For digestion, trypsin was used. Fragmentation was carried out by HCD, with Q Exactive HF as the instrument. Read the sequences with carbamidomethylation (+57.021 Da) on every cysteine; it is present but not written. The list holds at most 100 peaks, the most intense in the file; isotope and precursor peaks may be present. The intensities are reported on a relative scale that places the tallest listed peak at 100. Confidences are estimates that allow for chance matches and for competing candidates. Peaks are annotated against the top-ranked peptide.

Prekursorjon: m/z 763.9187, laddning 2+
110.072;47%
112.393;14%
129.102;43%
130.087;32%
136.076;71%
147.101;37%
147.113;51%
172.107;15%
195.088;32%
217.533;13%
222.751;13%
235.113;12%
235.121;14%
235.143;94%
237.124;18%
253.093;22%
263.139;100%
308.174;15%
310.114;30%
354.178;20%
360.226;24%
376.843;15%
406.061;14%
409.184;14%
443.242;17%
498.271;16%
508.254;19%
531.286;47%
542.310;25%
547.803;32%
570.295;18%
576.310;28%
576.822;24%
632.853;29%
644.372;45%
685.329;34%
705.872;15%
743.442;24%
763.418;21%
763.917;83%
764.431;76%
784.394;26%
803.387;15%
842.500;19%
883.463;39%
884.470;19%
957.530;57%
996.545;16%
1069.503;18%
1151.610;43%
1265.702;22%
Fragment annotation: 147.113 (y1) | 360.226 (y3) | 531.286 (y5) | 644.372 (y6) | 743.442 (y7) | 842.500 (y8) | 957.530 (y9) | 547.803 (y10++) | 1151.610 (y11) | 576.310 (y11++) | 632.853 (y12++) | 263.139 (b2) | 570.295 (b5) | 685.329 (b6) | 784.394 (b7) | 883.463 (b8) | 996.545 (b9) | 129.102 (y1-H2O) | 130.087 (y1-NH3) | 705.872 (y13-NH3++) | 235.143 (a2) | 542.310 (a5) | 763.917 (prec++) | 195.088 (internal GH) | 253.093 (internal HD) | 310.114 (internal GHD) | 409.184 (internal GHDV) | 110.072 (imm H) | 136.076 (imm Y) | 884.470 (b8 isotope)
Best candidate: VYIGHDVVIGNNVK - high
Chemical formula: C69H111N19O20
Monoisotopic mass: 1525.8253 Da
Error: -1.6 ppm
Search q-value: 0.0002
Residues the ladder does not order: V1-Y2, G10-N11, N12-V13